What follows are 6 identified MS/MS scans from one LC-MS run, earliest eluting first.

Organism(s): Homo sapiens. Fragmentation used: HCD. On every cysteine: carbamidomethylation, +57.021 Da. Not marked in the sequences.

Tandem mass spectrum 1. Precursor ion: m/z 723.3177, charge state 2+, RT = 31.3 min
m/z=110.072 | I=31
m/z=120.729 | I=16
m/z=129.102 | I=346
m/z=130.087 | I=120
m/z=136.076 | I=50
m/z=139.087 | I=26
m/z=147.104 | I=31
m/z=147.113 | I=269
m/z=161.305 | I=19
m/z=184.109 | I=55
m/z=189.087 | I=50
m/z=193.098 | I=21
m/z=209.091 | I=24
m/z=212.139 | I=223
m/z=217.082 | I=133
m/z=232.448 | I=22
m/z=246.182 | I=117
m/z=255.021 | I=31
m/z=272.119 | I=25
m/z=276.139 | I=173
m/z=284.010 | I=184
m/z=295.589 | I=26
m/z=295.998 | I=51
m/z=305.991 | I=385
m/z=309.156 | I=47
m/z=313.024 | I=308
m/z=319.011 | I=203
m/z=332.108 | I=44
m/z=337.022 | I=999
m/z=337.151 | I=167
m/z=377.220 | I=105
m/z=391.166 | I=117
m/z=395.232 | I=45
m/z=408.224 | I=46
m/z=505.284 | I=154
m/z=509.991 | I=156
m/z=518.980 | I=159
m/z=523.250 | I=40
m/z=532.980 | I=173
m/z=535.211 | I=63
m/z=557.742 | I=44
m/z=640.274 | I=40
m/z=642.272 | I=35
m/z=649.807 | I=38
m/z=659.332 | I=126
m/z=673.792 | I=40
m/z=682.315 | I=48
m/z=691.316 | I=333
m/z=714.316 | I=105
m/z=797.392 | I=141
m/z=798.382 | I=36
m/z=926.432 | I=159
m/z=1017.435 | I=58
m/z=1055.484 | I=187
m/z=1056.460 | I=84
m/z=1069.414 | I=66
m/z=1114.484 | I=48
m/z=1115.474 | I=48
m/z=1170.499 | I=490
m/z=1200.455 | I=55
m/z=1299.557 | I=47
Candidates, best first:
* M[Oxidation]KDEEYEQMVK (99%)
Source protein: NF-kappa-B inhibitor alpha (NFKBIA, P25963); Taxon: Homo sapiens; Precursor neutral mass: 1444.621 Da; Residues the ladder does not order: Y6-E7
Ion assignments: 147.113 (y1) | 246.182 (y2) | 377.220 (y3) | 505.284 (y4) | 797.392 (y6) | 926.432 (y7) | 1055.484 (y8) | 1170.499 (y9) | 649.807 (y10++) | 276.139 (b2) | 391.166 (b3) | 1069.414 (b8) | 535.211 (b8++) | 1200.455 (b9) | 129.102 (y1-H2O) | 130.087 (y1-NH3) | 309.156 (y5-NH3++) | 212.139 (b2-CH4SO) | 691.316 (parent-CH4SO++) | 714.316 (parent-H2O++) | 136.076 (immonium Y)

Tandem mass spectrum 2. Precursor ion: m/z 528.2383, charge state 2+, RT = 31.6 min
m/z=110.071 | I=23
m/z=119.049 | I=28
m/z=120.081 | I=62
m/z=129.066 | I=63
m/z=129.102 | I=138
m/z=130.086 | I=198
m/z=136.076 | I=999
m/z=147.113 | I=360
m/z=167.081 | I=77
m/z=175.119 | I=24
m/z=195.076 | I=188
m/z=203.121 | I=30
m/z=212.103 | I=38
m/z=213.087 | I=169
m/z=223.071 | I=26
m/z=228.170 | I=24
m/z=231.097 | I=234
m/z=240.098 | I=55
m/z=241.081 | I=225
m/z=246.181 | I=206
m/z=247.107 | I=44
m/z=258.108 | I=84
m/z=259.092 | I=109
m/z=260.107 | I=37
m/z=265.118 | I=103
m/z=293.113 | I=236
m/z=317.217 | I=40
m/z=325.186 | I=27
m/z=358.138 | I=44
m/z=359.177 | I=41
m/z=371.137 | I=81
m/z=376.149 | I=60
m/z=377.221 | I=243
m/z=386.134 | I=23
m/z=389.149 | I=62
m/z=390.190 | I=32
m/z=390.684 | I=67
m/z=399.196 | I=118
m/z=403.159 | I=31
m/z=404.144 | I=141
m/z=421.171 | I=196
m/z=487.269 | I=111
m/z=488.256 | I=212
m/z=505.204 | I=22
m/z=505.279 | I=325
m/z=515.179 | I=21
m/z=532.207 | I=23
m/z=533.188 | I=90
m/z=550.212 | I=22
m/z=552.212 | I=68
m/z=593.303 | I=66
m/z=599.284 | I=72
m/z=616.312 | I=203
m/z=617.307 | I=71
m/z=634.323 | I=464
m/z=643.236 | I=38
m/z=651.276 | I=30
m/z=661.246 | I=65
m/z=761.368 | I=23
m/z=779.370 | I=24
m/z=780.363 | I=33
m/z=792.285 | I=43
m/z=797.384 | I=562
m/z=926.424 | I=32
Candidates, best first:
* EEYEQMVK (99%)
Source protein: NF-kappa-B inhibitor alpha (NFKBIA, P25963); Taxon: Homo sapiens; Precursor neutral mass: 1054.462 Da; Residues the ladder does not order: none
Ion assignments: 147.113 (y1) | 246.181 (y2) | 377.221 (y3) | 505.279 (y4) | 634.323 (y5) | 797.384 (y6) | 399.196 (y6++) | 926.424 (y7) | 259.092 (b2) | 129.102 (y1-H2O) | 130.086 (y1-NH3) | 228.170 (y2-H2O) | 487.269 (y4-H2O) | 488.256 (y4-NH3) | 616.312 (y5-H2O) | 779.370 (y6-H2O) | 780.363 (y6-NH3) | 390.190 (y6-H2O++) | 390.684 (y6-NH3++) | 241.081 (b2-H2O) | 404.144 (b3-H2O) | 533.188 (b4-H2O) | 661.246 (b5-H2O) | 792.285 (b6-H2O) | 231.097 (a2) | 240.098 (EQ-H2O internal) | 258.108 (EQ internal) | 260.107 (QM internal) | 265.118 (EY-CO internal) | 293.113 (EY internal) | 359.177 (QMV internal) | 371.137 (EQM-H2O internal) | 389.149 (EQM internal) | 403.159 (YEQ-H2O internal) | 421.171 (YEQ internal) | 550.212 (EYEQ internal) | 552.212 (YEQM internal) | 136.076 (immonium Y)

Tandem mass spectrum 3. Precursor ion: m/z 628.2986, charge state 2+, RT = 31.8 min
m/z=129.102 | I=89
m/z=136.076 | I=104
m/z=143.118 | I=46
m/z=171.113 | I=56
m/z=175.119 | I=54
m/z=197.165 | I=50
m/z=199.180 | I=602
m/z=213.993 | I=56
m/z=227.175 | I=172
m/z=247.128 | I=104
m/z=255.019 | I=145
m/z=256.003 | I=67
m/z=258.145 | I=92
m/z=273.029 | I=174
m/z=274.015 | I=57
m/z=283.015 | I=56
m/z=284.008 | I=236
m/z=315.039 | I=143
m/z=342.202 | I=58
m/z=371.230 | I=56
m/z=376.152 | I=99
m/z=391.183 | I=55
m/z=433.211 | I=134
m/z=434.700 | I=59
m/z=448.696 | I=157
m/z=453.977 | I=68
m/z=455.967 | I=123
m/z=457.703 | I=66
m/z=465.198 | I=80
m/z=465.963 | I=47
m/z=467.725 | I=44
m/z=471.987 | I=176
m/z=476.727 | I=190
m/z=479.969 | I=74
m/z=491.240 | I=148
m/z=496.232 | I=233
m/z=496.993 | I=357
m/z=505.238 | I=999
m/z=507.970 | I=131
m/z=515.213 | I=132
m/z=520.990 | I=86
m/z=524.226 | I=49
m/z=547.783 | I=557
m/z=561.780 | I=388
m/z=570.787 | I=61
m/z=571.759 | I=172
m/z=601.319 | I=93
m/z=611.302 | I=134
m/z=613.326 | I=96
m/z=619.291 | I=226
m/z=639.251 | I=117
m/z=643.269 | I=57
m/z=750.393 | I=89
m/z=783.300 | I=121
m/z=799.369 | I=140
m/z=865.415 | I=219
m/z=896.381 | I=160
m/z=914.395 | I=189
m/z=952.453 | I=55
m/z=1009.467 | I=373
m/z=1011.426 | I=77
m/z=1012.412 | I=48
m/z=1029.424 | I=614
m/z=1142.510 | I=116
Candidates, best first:
* LLDDRHDSGLD (99%)
Source protein: NF-kappa-B inhibitor alpha (NFKBIA, P25963); Taxon: Homo sapiens; Precursor neutral mass: 1254.583 Da; Residues the ladder does not order: none
Ion assignments: 247.128 (y2) | 391.183 (y4) | 643.269 (y6) | 799.369 (y7) | 914.395 (y8) | 457.703 (y8++) | 1029.424 (y9) | 515.213 (y9++) | 1142.510 (y10) | 571.759 (y10++) | 227.175 (b2) | 342.202 (b3) | 613.326 (b5) | 750.393 (b6) | 865.415 (b7) | 433.211 (b7++) | 952.453 (b8) | 476.727 (b8++) | 1009.467 (b9) | 505.238 (b9++) | 561.780 (b10++) | 896.381 (y8-H2O) | 448.696 (y8-H2O++) | 467.725 (b8-H2O++) | 496.232 (b9-H2O++) | 199.180 (a2) | 619.291 (parent-H2O++) | 143.118 (GL-CO internal) | 171.113 (GL internal) | 258.145 (SGL internal)

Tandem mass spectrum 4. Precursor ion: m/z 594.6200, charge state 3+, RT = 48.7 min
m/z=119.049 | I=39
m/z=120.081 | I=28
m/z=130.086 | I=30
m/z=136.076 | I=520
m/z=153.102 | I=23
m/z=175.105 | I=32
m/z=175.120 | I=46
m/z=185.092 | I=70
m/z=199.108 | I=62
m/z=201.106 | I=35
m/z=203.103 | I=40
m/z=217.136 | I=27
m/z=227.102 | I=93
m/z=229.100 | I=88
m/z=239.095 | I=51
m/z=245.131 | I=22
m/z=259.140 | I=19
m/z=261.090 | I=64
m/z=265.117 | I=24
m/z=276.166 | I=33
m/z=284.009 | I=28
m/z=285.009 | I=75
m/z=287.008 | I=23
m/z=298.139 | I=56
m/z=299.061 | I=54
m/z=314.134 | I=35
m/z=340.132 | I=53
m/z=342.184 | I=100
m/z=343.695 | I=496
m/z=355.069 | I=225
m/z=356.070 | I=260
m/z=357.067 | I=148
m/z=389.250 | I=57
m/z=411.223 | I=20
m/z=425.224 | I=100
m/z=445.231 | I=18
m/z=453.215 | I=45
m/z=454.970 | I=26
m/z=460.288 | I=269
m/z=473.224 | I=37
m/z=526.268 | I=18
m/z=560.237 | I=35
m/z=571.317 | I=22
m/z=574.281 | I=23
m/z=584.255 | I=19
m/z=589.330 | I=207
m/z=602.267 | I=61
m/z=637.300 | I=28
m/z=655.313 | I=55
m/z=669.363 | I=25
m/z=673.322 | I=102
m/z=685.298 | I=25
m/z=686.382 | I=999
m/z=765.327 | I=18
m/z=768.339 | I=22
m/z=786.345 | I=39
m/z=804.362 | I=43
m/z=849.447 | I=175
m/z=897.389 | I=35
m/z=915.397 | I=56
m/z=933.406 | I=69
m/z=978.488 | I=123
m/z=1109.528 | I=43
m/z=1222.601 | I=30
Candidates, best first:
* TTEPMLMEYPEAITR (99%)
Source protein: Transcription factor p65 (RELA, Q04206); Taxon: Homo sapiens; Precursor neutral mass: 1780.838 Da; Residues the ladder does not order: E3-M5
Ion assignments: 175.120 (y1) | 276.166 (y2) | 389.250 (y3) | 460.288 (y4) | 589.330 (y5) | 686.382 (y6) | 343.695 (y6++) | 849.447 (y7) | 425.224 (y7++) | 978.488 (y8) | 1109.528 (y9) | 1222.601 (y10) | 203.103 (b2) | 560.237 (b5) | 673.322 (b6) | 804.362 (b7) | 933.406 (b8) | 259.140 (y2-NH3) | 571.317 (y5-H2O) | 185.092 (b2-H2O) | 314.134 (b3-H2O) | 655.313 (b6-H2O) | 786.345 (b7-H2O) | 915.397 (b8-H2O) | 175.105 (a2) | 199.108 (EP-CO internal) | 201.106 (PM-CO internal) | 217.136 (ML-CO internal) | 227.102 (EP internal) | 229.100 (PM internal) | 245.131 (ML internal) | 261.090 (ME internal) | 298.139 (PEA internal) | 342.184 (PML internal) | 411.223 (PEAI internal) | 473.224 (PMLM internal) | 602.267 (PMLME internal) | 765.327 (PMLMEY internal) | 136.076 (immonium Y)

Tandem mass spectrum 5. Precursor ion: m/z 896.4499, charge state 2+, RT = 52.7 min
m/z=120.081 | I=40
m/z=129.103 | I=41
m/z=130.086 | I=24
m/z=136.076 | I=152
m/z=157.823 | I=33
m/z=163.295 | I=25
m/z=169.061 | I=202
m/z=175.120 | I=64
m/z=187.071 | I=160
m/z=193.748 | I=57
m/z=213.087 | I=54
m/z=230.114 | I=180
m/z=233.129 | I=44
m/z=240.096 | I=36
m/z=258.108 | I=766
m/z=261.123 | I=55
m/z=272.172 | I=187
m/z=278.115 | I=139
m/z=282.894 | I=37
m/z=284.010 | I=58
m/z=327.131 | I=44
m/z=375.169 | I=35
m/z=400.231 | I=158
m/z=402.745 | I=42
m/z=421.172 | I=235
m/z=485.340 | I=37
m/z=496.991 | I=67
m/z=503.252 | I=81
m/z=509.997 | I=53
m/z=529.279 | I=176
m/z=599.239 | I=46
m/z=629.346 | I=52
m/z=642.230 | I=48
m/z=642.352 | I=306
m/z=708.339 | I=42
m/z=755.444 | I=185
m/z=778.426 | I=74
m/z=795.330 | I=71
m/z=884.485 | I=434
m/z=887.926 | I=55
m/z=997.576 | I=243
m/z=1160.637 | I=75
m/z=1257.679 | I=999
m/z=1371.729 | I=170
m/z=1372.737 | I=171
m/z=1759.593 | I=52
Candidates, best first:
* [Acetyl]-SGAYNPYIEIIEQPR (99%)
Source protein: Proto-oncogene c-Rel (REL, Q04864); Taxon: Homo sapiens; Precursor neutral mass: 1790.885 Da; Residues the ladder does not order: S1-G2
Ion assignments: 175.120 (y1) | 272.172 (y2) | 400.231 (y3) | 529.279 (y4) | 642.352 (y5) | 755.444 (y6) | 884.485 (y7) | 997.576 (y8) | 1160.637 (y9) | 1257.679 (y10) | 629.346 (y10++) | 1371.729 (y11) | 187.071 (b2) | 258.108 (b3) | 421.172 (b4) | 795.330 (b7) | 169.061 (b2-H2O) | 240.096 (b3-H2O) | 230.114 (a3) | 887.926 (parent-NH3++) | 233.129 (PY-CO internal) | 261.123 (PY internal) | 278.115 (YN internal) | 375.169 (YNP internal) | 503.252 (PYIE internal) | 136.076 (immonium Y) | 1372.737 (y11 13C)

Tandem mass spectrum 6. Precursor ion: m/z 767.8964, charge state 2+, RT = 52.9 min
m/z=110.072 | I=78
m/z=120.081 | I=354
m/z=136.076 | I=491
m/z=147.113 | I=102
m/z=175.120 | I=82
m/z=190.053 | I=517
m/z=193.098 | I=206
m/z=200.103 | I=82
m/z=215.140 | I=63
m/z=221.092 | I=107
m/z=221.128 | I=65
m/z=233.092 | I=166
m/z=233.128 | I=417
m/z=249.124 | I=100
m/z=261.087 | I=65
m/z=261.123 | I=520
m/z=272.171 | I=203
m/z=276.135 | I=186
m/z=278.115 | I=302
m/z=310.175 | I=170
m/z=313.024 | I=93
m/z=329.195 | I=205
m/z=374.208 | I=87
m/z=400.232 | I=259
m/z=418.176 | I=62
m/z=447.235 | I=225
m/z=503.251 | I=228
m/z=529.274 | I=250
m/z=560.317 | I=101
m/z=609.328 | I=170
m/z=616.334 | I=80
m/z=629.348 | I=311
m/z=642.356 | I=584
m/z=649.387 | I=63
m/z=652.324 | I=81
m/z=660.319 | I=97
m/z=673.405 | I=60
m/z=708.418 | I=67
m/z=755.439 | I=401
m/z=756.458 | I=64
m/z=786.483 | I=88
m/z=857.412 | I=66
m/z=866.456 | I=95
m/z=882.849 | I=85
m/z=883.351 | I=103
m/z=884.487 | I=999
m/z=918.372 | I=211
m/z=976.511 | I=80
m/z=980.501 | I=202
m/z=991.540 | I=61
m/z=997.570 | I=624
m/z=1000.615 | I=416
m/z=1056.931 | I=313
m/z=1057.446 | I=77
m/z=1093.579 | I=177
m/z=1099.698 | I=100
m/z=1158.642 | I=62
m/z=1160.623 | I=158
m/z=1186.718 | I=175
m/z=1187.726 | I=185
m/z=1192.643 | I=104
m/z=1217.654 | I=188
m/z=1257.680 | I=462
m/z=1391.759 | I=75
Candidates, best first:
* YNPYIEIIEQPR (99%)
Source protein: Proto-oncogene c-Rel (REL, Q04864); Taxon: Homo sapiens; Precursor neutral mass: 1533.778 Da; Residues the ladder does not order: Y1-N2
Ion assignments: 175.120 (y1) | 272.171 (y2) | 400.232 (y3) | 529.274 (y4) | 642.356 (y5) | 755.439 (y6) | 884.487 (y7) | 997.570 (y8) | 1160.623 (y9) | 1257.680 (y10) | 629.348 (y10++) | 278.115 (b2) | 261.087 (b2-NH3) | 233.128 (PY-CO internal) | 261.123 (PY internal) | 374.208 (PYI internal) | 503.251 (PYIE internal) | 616.334 (PYIEI internal) | 136.076 (immonium Y)